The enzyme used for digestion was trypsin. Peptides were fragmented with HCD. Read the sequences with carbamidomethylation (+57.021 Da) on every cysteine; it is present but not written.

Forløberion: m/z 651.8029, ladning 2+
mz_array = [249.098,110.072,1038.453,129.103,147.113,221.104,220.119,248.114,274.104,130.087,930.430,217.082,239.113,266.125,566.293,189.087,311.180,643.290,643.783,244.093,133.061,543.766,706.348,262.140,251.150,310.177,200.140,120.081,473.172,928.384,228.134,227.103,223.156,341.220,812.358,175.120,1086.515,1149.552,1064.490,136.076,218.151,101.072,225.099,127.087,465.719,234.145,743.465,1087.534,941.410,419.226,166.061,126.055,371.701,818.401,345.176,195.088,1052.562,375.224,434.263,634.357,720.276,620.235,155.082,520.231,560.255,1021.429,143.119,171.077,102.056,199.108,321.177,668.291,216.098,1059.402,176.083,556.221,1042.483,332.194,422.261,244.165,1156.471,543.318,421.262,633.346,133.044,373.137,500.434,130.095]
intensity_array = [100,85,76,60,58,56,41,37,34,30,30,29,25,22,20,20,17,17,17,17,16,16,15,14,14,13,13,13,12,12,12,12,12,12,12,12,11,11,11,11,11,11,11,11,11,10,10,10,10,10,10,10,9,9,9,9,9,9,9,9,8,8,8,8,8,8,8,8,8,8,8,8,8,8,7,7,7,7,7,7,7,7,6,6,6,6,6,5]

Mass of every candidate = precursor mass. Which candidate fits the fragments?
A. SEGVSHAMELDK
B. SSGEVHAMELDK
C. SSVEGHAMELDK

The answer is A, SEGVSHAMELDK. How many b and y ions match? 12 for A, 7 for B and 7 for C.

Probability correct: 0.99
Peak labels: 102.056 E immonium; 110.072 H immonium; 129.103 y1-18; 130.087 y1-17; 147.113 y1; 189.087 a2; 217.082 b2; 262.140 y2; 274.104 b3; 375.224 y3; 465.719 y8^2; 543.766 y10^2; 643.290 prec-17^2; 668.291 b7; 706.348 y6; 928.384 b9; 930.430 y8; 1086.515 y10